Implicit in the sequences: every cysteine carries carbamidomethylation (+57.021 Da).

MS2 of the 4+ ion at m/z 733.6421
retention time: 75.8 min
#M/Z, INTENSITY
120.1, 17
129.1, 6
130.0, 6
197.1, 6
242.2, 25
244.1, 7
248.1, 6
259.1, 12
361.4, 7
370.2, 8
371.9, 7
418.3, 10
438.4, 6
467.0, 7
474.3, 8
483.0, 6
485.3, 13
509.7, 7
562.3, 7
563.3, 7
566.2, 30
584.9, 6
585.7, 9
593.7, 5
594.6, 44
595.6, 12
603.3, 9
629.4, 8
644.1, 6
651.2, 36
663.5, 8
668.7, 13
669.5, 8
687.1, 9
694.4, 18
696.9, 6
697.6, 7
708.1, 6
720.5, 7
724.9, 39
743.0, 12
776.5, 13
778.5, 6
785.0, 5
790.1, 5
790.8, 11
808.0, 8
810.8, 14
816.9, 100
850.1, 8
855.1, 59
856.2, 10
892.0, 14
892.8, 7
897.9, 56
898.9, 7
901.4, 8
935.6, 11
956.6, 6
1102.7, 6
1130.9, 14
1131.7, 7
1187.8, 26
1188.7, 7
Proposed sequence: AGLQDPNRPIGSFMFLGPTGVGKTELTK
How sure: 99%
Alternatives: none
Molecular formula: C131H211N35O39S
Calculated mass: 2930.5324 Da
Matched intensity: 60%
Cleavages seen: 15 of 27
Taxon: Methylorubrum extorquens
Neutral mass: 2930.539 Da
Stretches of unproven order: A1-L3, P6-R8, P9-I10, G11-F13, P18-T19, G22-E25, T27-K28
Assignments: 816.9 -> b15^2 or y23^3 | 855.1 -> y24^3 | 897.9 -> y25^3 | 594.6 -> y12^2 | 651.2 -> y13^2 | 566.2 -> y11^2 | 1187.8 -> y12 | 242.2 -> b3 | 694.4 -> y20^3 | 120.1 -> imm F | 1130.9 -> y11 | 776.5 -> y7 | 485.3 -> b5 | 743.0 -> b14^2 | 935.6 -> y18^2 | 901.4 -> b17^2 | 370.2 -> b4 | 1131.7 -> y11 M+1 | 467.0 -> y9^2 | 361.4 -> y3 | 248.1 -> y2 | 1102.7 -> b11-17 | 438.4 -> y8^2 | 790.1 -> y15^2

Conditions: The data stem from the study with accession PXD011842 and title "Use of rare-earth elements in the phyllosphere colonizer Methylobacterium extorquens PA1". Organism of origin: Methylorubrum extorquens PA1. Proteolytic enzyme: trypsin. MS instrument: Orbitrap Fusion | fragmentation: HCD. Fragment tolerance: 0.5 m/z.